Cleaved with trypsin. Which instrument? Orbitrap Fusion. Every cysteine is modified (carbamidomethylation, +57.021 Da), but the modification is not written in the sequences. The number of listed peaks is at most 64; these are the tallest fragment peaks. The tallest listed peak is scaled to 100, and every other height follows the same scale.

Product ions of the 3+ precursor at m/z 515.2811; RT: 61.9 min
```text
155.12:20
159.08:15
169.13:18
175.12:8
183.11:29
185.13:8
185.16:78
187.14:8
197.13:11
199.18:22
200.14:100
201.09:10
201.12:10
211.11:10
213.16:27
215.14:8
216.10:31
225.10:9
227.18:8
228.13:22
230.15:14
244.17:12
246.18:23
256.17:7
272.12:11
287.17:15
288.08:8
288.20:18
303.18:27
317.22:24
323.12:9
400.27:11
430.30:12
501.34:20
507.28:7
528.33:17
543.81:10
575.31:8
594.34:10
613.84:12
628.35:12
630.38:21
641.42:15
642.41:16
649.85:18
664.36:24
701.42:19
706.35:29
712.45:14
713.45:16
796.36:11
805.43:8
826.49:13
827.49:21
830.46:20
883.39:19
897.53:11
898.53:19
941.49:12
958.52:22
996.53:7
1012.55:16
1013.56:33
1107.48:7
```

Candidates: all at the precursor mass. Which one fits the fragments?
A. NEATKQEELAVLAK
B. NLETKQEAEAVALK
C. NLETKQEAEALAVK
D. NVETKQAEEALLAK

C, namely NLETKQEAEALAVK.

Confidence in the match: secure
Peak assignments: 200.14 = a2 | 211.11 = b2-NH3 | 228.13 = b2 | 246.18 = y2 | 256.17 = internal-ALA | 272.12 = internal-AEA | 317.22 = y3 | 430.30 = y4 | 501.34 = y5 | 543.81 = y10²⁺ | 594.34 = y11²⁺ | 630.38 = y6 | 649.85 = y12-H2O²⁺ | 701.42 = y7 | 830.46 = y8 | 941.49 = y9-NH3 | 958.52 = y9